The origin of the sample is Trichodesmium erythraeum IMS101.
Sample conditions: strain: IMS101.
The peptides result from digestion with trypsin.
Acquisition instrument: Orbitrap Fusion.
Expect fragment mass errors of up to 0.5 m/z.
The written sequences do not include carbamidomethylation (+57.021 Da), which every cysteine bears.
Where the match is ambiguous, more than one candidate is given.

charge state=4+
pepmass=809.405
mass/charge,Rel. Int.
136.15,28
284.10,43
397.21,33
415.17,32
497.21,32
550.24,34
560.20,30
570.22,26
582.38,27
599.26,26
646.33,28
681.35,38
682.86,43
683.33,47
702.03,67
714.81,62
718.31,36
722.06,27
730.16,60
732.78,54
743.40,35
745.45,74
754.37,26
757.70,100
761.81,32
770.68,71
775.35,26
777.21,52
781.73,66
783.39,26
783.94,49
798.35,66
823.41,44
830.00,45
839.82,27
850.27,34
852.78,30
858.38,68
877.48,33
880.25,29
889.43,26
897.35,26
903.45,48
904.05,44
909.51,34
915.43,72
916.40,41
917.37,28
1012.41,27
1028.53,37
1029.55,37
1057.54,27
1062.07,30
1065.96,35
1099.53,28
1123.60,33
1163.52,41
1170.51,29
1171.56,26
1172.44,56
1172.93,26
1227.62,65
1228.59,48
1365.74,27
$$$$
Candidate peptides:
#1 VTTIIGYGSPN[Deamidated]KADTHDVHGAALGPDEVAATR	low
Neutral mass: 3233.591 Da
Labelled peaks:
m/z 136.15: immonium Y
m/z 415.17: b4
m/z 646.33: y6
m/z 830.00: y25+++
m/z 858.38: y8
m/z 897.35: y9-H2O or y27-H2O+++
m/z 903.45: y27+++
m/z 915.43: y9
m/z 916.40: y9 isotope
m/z 1012.41: y30+++
m/z 1028.53: y10
m/z 1065.96: y21++
m/z 1099.53: y11
m/z 1123.60: y22++
m/z 1170.51: y12
m/z 1171.56: y12 isotope
m/z 1172.44: y23++
m/z 1227.62: y13
m/z 1228.59: y13 isotope